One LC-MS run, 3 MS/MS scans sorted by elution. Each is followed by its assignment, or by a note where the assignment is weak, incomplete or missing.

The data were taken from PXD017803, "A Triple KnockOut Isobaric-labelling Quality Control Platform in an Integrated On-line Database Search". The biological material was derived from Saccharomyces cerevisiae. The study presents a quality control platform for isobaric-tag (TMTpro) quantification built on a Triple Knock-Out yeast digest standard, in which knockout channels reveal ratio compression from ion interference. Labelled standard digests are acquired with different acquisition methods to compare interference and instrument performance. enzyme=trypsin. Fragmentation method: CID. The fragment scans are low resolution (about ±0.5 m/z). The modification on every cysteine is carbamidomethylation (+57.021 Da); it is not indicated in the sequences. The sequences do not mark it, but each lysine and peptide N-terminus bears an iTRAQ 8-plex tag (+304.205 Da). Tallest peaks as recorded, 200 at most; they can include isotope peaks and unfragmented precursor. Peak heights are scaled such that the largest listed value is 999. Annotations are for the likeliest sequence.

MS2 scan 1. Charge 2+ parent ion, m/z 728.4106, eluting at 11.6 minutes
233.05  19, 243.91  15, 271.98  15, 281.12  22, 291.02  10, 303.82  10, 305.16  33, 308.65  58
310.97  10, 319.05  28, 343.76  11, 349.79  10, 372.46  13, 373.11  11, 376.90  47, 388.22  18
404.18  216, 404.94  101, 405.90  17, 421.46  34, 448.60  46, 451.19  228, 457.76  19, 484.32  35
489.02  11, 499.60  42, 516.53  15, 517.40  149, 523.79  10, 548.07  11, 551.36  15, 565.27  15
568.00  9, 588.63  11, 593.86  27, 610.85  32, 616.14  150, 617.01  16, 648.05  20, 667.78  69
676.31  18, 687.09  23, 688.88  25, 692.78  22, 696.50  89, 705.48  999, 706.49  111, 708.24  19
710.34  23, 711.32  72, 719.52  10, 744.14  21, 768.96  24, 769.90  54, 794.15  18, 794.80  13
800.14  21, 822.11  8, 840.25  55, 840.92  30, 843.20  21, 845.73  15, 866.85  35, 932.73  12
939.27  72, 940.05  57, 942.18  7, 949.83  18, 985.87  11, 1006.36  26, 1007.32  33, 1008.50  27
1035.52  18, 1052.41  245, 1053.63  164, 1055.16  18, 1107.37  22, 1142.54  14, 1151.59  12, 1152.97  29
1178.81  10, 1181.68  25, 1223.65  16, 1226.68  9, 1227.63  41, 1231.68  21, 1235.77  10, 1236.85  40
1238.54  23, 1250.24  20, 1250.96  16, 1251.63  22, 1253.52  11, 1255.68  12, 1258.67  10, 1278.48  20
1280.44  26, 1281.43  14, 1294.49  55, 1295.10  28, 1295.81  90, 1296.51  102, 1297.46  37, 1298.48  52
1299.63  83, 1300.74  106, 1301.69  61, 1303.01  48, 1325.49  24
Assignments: none
Proposed peptide: no peptide assigned

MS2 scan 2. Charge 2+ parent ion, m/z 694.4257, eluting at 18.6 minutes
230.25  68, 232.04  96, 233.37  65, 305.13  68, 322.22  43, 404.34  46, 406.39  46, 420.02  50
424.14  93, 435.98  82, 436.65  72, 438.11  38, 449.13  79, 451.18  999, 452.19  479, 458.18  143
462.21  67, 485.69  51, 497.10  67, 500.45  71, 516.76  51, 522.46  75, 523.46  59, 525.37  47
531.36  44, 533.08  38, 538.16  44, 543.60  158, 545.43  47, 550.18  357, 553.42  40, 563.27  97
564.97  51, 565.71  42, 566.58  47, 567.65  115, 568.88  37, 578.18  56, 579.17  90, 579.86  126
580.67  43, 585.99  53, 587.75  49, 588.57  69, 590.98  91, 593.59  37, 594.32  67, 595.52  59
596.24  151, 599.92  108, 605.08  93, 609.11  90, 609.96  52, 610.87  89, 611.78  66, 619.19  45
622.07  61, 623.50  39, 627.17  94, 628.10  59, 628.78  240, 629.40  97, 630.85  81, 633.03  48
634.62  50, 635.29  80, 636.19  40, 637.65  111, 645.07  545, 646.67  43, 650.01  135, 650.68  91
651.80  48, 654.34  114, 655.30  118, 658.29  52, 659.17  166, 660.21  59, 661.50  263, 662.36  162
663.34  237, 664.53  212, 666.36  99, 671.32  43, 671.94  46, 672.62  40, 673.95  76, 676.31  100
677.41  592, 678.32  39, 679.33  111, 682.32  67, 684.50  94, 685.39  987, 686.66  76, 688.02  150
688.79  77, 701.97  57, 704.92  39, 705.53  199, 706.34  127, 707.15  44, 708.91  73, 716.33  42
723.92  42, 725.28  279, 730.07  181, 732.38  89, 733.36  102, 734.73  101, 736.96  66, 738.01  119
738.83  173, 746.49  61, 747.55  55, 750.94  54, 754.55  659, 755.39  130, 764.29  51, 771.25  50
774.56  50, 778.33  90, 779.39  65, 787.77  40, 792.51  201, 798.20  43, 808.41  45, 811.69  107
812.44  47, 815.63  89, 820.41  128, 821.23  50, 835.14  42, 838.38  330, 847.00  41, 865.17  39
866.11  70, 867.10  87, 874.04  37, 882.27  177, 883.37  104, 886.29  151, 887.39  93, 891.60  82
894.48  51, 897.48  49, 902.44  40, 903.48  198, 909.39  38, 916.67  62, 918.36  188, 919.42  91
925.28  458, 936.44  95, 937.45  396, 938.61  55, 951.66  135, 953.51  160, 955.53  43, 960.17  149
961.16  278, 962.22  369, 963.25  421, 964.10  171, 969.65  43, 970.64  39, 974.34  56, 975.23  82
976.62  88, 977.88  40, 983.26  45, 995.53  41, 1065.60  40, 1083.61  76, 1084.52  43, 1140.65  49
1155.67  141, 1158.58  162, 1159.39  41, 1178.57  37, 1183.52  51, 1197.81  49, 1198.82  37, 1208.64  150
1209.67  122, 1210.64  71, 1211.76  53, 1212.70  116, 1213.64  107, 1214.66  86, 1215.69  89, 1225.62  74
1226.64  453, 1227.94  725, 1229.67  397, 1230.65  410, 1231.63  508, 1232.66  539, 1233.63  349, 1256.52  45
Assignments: none
Proposed peptide: unassigned

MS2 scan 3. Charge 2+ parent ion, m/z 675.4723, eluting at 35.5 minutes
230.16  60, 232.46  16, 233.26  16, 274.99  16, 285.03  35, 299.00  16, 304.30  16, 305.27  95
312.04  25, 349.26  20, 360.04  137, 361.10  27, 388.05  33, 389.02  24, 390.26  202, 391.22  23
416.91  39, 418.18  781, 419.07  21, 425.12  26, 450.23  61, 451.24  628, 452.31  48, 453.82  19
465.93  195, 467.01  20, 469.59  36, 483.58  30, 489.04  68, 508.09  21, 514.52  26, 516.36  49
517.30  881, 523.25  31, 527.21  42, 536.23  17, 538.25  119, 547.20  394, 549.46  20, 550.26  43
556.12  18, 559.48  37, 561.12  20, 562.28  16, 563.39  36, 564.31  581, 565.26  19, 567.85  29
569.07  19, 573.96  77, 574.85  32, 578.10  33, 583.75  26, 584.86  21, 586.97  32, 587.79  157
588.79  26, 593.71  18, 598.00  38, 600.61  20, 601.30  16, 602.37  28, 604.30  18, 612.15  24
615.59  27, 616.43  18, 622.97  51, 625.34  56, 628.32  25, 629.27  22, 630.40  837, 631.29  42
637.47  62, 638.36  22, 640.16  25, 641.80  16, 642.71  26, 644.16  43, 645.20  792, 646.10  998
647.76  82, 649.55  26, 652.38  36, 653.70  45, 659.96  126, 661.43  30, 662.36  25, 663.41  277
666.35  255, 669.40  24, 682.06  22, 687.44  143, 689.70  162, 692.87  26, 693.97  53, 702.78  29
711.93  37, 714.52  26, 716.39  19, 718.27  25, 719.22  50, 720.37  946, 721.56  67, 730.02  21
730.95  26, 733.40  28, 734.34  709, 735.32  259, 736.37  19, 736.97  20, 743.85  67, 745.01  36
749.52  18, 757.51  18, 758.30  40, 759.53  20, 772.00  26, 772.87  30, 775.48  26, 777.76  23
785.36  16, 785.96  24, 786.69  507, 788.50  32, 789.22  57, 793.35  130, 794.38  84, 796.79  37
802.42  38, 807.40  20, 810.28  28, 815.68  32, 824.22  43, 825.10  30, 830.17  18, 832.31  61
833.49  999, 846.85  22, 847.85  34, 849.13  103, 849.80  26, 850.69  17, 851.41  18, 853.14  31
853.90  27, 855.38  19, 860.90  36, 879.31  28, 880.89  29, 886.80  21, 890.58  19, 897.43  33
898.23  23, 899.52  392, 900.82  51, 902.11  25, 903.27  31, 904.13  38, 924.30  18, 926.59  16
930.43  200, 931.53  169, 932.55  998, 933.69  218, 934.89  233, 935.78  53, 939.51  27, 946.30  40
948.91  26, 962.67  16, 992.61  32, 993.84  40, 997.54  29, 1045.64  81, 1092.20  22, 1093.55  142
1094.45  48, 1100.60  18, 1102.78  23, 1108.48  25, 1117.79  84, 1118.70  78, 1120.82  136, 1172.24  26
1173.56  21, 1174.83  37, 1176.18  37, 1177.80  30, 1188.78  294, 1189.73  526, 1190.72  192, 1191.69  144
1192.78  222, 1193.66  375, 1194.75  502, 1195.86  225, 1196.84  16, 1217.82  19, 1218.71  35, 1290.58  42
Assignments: 451.24 (y(1)), 564.31 (y(2)), 663.41 (y(3)), 720.37 (y(4)), 833.49 (y(5)), 932.55 (y(6)), 418.18 (b(1)), 517.30 (b(2)), 630.40 (b(3)), 687.44 (b(4)), 899.52 (b(6)), 669.40 (b(4)-H2O), 390.26 (a(1)), 602.37 (a(3)), 666.35 (parent-H2O²⁺), 419.07 (b(1) isotope), 452.31 (y(1) isotope), 565.26 (y(2) isotope), 631.29 (b(3) isotope), 721.56 (y(4) isotope), 933.69 (y(6) isotope)
Proposed peptide: LVIGVLK, 0.90
PTMs: only the fixed ones
Theoretical neutral mass: 1348.9267 Da
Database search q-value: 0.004